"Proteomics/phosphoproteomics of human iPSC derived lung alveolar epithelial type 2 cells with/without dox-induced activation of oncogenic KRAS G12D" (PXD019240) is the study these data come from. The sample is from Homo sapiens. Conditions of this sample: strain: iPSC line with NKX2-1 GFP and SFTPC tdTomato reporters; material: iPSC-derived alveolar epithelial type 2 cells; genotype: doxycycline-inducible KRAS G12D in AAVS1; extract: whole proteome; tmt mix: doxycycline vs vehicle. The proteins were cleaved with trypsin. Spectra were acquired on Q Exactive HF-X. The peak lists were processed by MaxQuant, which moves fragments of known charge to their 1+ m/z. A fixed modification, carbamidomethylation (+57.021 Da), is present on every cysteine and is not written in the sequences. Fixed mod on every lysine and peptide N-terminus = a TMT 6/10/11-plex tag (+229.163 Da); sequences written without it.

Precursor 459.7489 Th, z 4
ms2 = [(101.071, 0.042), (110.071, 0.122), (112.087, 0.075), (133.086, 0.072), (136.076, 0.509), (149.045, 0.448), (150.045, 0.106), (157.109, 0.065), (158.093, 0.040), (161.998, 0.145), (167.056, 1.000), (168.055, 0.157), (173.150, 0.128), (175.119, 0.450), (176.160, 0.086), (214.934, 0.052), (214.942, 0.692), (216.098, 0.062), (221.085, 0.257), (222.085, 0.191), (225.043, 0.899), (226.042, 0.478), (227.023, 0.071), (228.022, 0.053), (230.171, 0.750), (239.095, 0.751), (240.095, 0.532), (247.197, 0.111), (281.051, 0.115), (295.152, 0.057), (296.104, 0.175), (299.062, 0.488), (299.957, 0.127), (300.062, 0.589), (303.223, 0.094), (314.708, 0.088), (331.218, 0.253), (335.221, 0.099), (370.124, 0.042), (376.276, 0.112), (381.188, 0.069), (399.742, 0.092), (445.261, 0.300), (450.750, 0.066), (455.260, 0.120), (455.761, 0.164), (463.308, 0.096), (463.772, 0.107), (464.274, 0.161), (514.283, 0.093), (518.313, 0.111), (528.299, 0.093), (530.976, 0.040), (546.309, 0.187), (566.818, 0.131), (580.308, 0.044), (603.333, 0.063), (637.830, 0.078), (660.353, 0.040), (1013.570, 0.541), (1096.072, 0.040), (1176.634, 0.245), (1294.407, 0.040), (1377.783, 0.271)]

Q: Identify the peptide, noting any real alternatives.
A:
1. TNTNYSQEKHR, 99%

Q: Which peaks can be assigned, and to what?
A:
101.07 imm Q
110.07 imm H
112.09 imm R-17
136.08 imm Y
157.11 y1-18
158.09 y1-17
175.12 y1
230.17 whole tag
295.15 y2-17
303.22 a1
331.22 b1
335.22 y3^2
399.74 y4^2
445.26 b2
455.26 y5-17^2
463.77 y5^2
518.31 a3
528.30 b3-18
546.31 b3
580.31 y7-17^2
660.35 b4
1013.57 y6
1176.63 y7

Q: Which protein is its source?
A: RNA polymerase II elongation factor ELL (ELL, P55199), residues 584 to 594.